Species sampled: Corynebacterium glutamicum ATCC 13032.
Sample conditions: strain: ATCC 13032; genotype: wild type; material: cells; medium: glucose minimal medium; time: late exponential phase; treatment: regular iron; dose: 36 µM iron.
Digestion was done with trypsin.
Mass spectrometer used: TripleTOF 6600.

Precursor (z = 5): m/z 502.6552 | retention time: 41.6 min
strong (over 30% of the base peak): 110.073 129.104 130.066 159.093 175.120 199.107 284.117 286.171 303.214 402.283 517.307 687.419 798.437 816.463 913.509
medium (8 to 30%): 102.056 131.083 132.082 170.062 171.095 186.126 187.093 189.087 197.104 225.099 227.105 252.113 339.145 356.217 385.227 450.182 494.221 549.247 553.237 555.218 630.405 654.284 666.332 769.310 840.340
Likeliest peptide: ASESHNVDAGKVWNTPEGIDVKR
Assignment confidence: 90%
Competing matches: nothing close
Precursor error: +1.6 ppm
Intensity explained: 60%
Backbone bonds with an ion: 9 of 22
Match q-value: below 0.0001
Taxon: Corynebacterium glutamicum
Observed mass: 2508.240 Da
Order taken from the database: A1-D8, A9-T15
Matched peaks:
* 102.056 = imm E
* 110.073 = imm H
* 131.083 = a2
* 159.093 = imm W
* 175.120 = y1
* 186.126 = GK internal
* 197.104 = SH-CO internal
* 199.107 = TP internal
* 225.099 = SH internal
* 227.105 = PE internal
* 303.214 = y2
* 402.283 = y3
* 517.307 = y4
* 630.405 = y5
* 687.419 = y6
* 798.437 = y7-H2O
* 816.463 = y7
* 840.340 = b8
* 913.509 = y8